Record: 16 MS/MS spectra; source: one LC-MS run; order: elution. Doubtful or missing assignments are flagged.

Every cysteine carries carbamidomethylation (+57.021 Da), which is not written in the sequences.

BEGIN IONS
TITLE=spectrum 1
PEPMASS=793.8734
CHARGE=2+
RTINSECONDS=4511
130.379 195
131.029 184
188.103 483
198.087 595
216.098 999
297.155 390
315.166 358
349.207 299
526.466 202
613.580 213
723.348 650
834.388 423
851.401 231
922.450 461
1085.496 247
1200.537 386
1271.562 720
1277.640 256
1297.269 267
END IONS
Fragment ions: 349.21 -> y3+ | 723.35 -> y7+ | 851.40 -> y8+ | 922.45 -> y9+ | 1085.50 -> y10+ | 1200.54 -> y11+ | 1271.56 -> y12+ | 216.10 -> b2+ | 315.17 -> b3+ | 834.39 -> y8-NH3+ | 198.09 -> b2-H2O+ | 297.16 -> b3-H2O+ | 188.10 -> a2+
Candidates, best first:
  NTVADYAQGTTDTTK with an M+1 precursor (confidence 0.99)
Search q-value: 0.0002 | Residues whose order the peaks leave open: N1-T2, G9-D12, T13-K15

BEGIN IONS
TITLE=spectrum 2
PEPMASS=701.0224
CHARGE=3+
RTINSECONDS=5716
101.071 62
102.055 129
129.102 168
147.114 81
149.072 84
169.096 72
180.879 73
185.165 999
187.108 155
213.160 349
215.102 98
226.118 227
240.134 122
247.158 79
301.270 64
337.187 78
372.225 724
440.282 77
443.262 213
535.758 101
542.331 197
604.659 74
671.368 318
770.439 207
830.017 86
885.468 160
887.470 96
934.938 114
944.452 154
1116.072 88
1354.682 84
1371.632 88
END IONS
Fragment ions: 147.11 -> y1+ | 372.23 -> y3+ | 443.26 -> y4+ | 542.33 -> y5+ | 671.37 -> y6+ | 770.44 -> y7+ | 885.47 -> y8+ | 213.16 -> b2+ | 129.10 -> y1-H2O+ | 934.94 -> y16-H2O++ | 185.17 -> a2+ | 169.10 -> internal-AP | 187.11 -> internal-VD-CO | 215.10 -> internal-VD | 226.12 -> internal-PQ | 101.07 -> immonium Q | 102.06 -> immonium E
Candidates, best first:
  VIEEEKEEEVDVEVAPQK with an M+2 precursor (confidence 0.90)
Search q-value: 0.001 | Residues whose order the peaks leave open: V1-I2, E3-V10, P16-Q17

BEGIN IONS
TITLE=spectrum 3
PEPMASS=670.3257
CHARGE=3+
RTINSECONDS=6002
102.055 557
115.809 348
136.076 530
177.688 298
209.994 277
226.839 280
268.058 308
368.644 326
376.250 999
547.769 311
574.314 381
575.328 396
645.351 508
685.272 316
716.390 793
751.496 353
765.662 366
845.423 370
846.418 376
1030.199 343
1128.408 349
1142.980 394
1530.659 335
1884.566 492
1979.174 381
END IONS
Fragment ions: 574.31 -> y6+ | 645.35 -> y7+ | 716.39 -> y8+ | 845.42 -> y9+ | 102.06 -> immonium E | 136.08 -> immonium Y
Candidates, best first:
  IYHVMSNESTEAAAAVADK with an M+2 precursor (confidence 0.60)

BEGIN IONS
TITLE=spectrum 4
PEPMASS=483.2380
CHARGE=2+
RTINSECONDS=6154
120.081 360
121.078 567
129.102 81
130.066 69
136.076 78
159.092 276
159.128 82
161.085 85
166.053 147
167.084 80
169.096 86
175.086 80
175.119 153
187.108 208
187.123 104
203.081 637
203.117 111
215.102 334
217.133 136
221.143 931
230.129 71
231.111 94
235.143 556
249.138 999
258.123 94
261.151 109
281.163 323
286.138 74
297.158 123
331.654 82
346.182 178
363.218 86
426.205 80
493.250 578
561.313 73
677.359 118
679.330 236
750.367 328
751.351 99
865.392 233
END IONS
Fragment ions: 175.12 -> y1+ | 346.18 -> y3+ | 493.25 -> y4+ | 679.33 -> y5+ | 750.37 -> y6+ | 865.39 -> y7+ | 215.10 -> b2+ | 286.14 -> b3+ | 331.65 -> y5-NH3++ | 187.11 -> a2+ | 120.08 -> immonium F | 159.09 -> immonium W
Candidates, best first:
  VDAWFGNR with an M+1 precursor (confidence 0.99)
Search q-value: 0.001 | Residues whose order the peaks leave open: G6-N7

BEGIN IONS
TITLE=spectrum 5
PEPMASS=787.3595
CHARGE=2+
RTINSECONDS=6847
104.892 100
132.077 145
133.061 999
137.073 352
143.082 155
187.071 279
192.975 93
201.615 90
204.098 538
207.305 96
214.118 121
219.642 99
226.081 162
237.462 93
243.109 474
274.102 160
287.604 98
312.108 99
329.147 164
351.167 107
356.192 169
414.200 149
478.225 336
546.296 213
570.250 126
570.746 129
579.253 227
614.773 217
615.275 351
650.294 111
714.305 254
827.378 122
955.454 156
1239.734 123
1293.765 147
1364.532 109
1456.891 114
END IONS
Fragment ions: 133.06 -> y1+ | 204.10 -> y2+ | 243.11 -> b2+ | 356.19 -> b3+ | 714.31 -> b6+ | 955.45 -> b8+ | 187.07 -> y2-NH3+ | 329.15 -> y4-NH3+ | 226.08 -> b2-NH3+ | 143.08 -> internal-AA | 214.12 -> internal-AAA | 274.10 -> internal-SDA
Candidates, best first:
  NQLNDELQSDAAAAN (confidence 0.99)
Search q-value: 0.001 | Residues whose order the peaks leave open: N1-Q2, N4-E6, L7-Q8, S9-A13

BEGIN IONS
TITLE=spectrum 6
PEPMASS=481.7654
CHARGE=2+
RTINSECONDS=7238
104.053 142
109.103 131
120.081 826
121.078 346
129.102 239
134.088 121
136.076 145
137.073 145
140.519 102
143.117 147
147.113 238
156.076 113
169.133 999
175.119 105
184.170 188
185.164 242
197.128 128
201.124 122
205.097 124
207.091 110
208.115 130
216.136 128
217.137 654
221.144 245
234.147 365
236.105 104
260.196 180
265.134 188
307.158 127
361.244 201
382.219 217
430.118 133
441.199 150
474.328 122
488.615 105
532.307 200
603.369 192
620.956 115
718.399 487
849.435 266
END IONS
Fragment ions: 147.11 -> y1+ | 260.20 -> y2+ | 361.24 -> y3+ | 474.33 -> y4+ | 603.37 -> y5+ | 718.40 -> y6+ | 849.44 -> y7+ | 129.10 -> y1-H2O+ | 217.14 -> a2+ | 104.05 -> immonium M
Candidates, best first:
  LMDELTLK (confidence 0.99)
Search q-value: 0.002 | Residues whose order the peaks leave open: none

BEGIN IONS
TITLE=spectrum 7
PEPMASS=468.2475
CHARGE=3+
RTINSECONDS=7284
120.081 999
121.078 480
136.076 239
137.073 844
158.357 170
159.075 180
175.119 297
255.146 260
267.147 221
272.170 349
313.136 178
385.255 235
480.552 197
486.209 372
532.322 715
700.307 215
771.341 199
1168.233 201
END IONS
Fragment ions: 175.12 -> y1+ | 272.17 -> y2+ | 385.26 -> y3+ | 532.32 -> y4+ | 486.21 -> b5+ | 700.31 -> b7+ | 771.34 -> b8+ | 255.15 -> y2-NH3+ | 120.08 -> immonium F | 136.08 -> immonium Y
Candidates, best first:
  HYGGAVDAVFLPR with an M+1 precursor (confidence 0.99)
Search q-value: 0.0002 | Residues whose order the peaks leave open: H1-A5, V6-D7

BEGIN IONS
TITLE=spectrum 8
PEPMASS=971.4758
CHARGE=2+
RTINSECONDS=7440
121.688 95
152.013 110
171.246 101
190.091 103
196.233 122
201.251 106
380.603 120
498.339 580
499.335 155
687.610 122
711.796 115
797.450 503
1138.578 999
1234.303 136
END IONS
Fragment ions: 498.34 -> y4+ | 797.45 -> y7+ | 1138.58 -> y10+
Candidates, best first:
  GQTQAM[Oxidation]AVPEDPSDPLLR with an M+1 precursor (confidence 0.60)

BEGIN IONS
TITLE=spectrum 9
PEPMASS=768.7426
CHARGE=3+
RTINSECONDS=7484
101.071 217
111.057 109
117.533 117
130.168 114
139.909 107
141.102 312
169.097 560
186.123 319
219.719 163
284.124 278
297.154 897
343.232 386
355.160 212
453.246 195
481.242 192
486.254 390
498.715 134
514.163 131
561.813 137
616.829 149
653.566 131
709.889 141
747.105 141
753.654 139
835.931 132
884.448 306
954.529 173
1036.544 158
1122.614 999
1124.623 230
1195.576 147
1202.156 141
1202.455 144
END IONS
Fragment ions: 343.23 -> y3+ | 954.53 -> y10+ | 1122.61 -> y12+ | 561.81 -> y12++ | 709.89 -> y15++ | 884.45 -> b9+ | 616.83 -> y13-H2O++ | 481.24 -> b5-NH3+ | 101.07 -> a1+ | 284.12 -> internal-PAD | 297.15 -> internal-PAQ | 355.16 -> internal-PADA
Candidates, best first:
  QAQGISEVAPAQPADAPVSAAPVK with an M+2 precursor (confidence 0.60)

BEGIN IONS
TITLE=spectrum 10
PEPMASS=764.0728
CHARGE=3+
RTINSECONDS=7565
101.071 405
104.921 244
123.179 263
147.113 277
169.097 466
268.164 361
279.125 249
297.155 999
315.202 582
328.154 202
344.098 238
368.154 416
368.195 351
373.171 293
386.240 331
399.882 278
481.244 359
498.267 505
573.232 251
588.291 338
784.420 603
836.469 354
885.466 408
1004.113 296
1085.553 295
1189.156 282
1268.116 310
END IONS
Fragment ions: 147.11 -> y1+ | 315.20 -> y3+ | 386.24 -> y4+ | 588.29 -> y6+ | 784.42 -> y8+ | 885.47 -> y9+ | 1085.55 -> y11+ | 498.27 -> b5+ | 836.47 -> b9+ | 368.15 -> b4-NH3+ | 481.24 -> b5-NH3+ | 101.07 -> a1+ | 169.10 -> internal-PA | 268.16 -> internal-GIP | 297.16 -> internal-PAQ | 368.20 -> internal-APAQ | 373.17 -> internal-AAET
Candidates, best first:
  QAQGIPAVAPAQAAETPVSDAPAK with an M+2 precursor (confidence 0.90)
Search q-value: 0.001 | Residues whose order the peaks leave open: Q1-I5, P6-A9, P10-A13, A14-E15, P17-V18, S19-D20, P22-A23

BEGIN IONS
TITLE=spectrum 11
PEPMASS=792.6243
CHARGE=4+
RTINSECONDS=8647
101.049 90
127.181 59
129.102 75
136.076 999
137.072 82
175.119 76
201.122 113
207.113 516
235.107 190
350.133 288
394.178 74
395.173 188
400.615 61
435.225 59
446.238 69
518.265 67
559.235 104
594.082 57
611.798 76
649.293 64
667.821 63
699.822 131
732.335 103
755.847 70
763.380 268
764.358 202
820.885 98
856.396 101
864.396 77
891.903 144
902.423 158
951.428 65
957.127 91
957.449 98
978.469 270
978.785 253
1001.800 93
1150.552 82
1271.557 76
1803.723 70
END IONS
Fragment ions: 175.12 -> y1+ | 763.38 -> y6+ | 446.24 -> y7++ | 518.27 -> y9++ | 1150.55 -> y10+ | 649.29 -> y11++ | 699.82 -> y12++ | 820.89 -> y14++ | 856.40 -> y15++ | 891.90 -> y16++ | 864.40 -> y23+++ | 1001.80 -> y27+++ | 235.11 -> b2+ | 350.13 -> b3+ | 1271.56 -> b11+ | 667.82 -> y12-CH4SO++ | 207.11 -> a2+ | 136.08 -> immonium Y
Candidates, best first:
  YADLLDQHADELAALETM[Oxidation]DSGKPYEQAR with an M+1 precursor (confidence 0.99)
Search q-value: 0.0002 | Residues whose order the peaks leave open: D6-E11, L15-E16, S20-G21, P23-A27

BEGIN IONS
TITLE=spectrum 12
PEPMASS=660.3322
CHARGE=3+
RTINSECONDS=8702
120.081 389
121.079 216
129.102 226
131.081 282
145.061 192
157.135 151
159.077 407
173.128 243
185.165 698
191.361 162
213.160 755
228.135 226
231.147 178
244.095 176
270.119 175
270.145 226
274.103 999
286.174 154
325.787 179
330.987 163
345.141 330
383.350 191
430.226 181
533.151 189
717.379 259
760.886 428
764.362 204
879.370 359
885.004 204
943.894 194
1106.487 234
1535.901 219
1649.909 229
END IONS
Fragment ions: 764.36 -> y6+ | 760.89 -> y13++ | 159.08 -> b2+ | 274.10 -> b3+ | 345.14 -> b4+ | 129.10 -> y1-H2O+ | 131.08 -> a2+ | 244.10 -> internal-GDA
Candidates, best first:
  TGDAISLSVQELVDCDKK with an M+1 precursor (confidence 0.90)
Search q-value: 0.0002 | Residues whose order the peaks leave open: T1-G2, S6-L12, V13-K18

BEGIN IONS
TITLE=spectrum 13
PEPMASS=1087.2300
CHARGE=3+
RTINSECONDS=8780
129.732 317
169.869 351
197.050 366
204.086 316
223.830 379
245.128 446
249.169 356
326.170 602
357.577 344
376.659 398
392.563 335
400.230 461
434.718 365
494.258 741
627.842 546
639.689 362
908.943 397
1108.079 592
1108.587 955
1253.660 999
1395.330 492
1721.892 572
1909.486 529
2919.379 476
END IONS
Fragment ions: 400.23 -> y3+ | 1253.66 -> y11+ | 1721.89 -> y15+ | 1108.08 -> y20++ | 326.17 -> internal-PEV | 494.26 -> internal-PAPEV | 1108.59 -> y20++ isotope
Candidates, best first:
  AAADSATVVDAAPAPEVPEEIPAEEISVKPQR with an M+2 precursor (confidence 0.60)

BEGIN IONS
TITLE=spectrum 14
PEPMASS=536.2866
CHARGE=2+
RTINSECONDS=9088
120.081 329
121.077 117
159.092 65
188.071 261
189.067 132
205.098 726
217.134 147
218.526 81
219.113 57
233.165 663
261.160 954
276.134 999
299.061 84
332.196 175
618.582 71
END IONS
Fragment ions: 261.16 -> y3+ | 205.10 -> b2+ | 276.13 -> b3+ | 219.11 -> internal-FA | 120.08 -> immonium F
Candidates, best first:
  GFAFAFGLGGK (confidence 0.30)

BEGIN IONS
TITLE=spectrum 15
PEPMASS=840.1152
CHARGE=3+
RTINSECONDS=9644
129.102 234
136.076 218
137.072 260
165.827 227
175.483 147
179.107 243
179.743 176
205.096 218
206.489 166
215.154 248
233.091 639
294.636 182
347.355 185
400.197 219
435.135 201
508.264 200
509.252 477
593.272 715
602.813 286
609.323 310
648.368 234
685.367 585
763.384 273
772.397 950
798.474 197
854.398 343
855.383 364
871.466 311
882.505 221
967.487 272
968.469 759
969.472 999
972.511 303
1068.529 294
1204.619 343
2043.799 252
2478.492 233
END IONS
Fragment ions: 685.37 -> y6+ | 772.40 -> y7+ | 871.47 -> y8+ | 972.51 -> y9+ | 1204.62 -> b11+ | 602.81 -> b11++ | 136.08 -> immonium Y
Candidates, best first:
  KVDLYENGTIAIVETVSPELGNR with an M+1 precursor (confidence 0.60)

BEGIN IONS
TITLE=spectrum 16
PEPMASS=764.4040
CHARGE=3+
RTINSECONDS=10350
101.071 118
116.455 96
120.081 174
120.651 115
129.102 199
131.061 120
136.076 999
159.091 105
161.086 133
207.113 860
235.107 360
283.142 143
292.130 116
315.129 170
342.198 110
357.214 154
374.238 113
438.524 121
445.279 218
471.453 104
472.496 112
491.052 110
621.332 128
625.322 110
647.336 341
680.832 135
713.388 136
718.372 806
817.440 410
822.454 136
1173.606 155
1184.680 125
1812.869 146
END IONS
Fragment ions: 374.24 -> y3+ | 445.28 -> y4+ | 647.34 -> y6+ | 718.37 -> y7+ | 817.44 -> y8+ | 1173.61 -> y11+ | 235.11 -> b2+ | 292.13 -> b3+ | 680.83 -> b12++ | 129.10 -> y1-H2O+ | 357.21 -> y3-NH3+ | 207.11 -> a2+ | 315.13 -> internal-GEQ | 101.07 -> immonium Q | 136.08 -> immonium Y
Candidates, best first:
  AYGEQVLDKLDQLVASDANLK with an M+1 precursor (confidence 0.90)
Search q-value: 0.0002 | Residues whose order the peaks leave open: A1-Y2, E4-L10, D11-Q12, S16-D17, N19-K21

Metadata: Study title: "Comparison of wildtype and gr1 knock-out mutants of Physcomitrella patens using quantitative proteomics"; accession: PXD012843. Sample species: Physcomitrium patens. Sample details: material: protonema; treatment: high light; time: 1 h; mixed genotypes: wild type background (plastid roGFP2 sensor line) and gr1 knockout. Proteins were digested with trypsin. Acquisition: HCD on Q Exactive.